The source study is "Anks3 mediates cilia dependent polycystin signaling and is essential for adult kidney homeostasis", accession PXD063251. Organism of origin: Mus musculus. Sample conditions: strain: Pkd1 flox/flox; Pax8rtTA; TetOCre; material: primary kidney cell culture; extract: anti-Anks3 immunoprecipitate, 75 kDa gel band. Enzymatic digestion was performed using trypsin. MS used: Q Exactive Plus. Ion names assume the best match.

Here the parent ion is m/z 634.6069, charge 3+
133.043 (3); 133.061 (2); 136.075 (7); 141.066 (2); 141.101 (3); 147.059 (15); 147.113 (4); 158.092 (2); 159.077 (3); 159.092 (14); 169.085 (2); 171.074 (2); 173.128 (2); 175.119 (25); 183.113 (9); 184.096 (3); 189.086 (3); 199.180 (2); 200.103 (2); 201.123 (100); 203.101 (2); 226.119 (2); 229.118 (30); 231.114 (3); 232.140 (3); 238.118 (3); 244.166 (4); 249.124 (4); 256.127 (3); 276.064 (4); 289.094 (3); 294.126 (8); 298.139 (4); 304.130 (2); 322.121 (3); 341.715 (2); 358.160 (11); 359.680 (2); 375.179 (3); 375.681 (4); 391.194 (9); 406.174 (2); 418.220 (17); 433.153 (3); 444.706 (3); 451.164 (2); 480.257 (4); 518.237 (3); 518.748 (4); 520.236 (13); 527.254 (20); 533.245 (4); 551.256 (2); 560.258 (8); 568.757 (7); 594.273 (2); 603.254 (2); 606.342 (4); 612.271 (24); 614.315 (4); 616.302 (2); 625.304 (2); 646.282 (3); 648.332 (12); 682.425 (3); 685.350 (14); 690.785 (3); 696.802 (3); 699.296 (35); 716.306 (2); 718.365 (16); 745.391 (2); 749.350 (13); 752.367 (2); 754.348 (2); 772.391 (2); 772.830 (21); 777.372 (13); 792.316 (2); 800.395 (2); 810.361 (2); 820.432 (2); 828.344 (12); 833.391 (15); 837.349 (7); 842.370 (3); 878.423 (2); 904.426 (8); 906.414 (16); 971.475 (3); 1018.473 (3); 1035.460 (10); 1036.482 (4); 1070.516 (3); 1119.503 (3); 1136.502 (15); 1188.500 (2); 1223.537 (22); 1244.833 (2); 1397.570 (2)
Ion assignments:
175.12	y(1)
391.19	y(3)
520.24	y(4)
648.33	y(5)
777.37	y(6)
906.41	y(7)
1035.46	y(8)
518.24	y(8) 2+
1136.50	y(9)
568.76	y(9) 2+
1223.54	y(10)
612.27	y(10) 2+
699.30	y(11) 2+
772.83	y(12) 2+
837.35	y(13) 2+
229.12	b(2)
358.16	b(3)
158.09	y(1)-NH3
444.71	y(7)-H2O 2+
690.79	y(11)-NH3 2+
828.34	y(13)-H2O 2+
201.12	a(2)
171.07	int ST-H2O
189.09	int ST
294.13	int FC(pam)-CO
322.12	int FC(pam)
433.15	int EFC(pam)-H2O
451.16	int EFC(pam)
Proposed peptide: DLEFC(pam)STEEEKETDR
Confidence: fairly high
Mods: propionamide on C5
Taxon: Mus musculus
Measured neutral mass: 1900.799 Da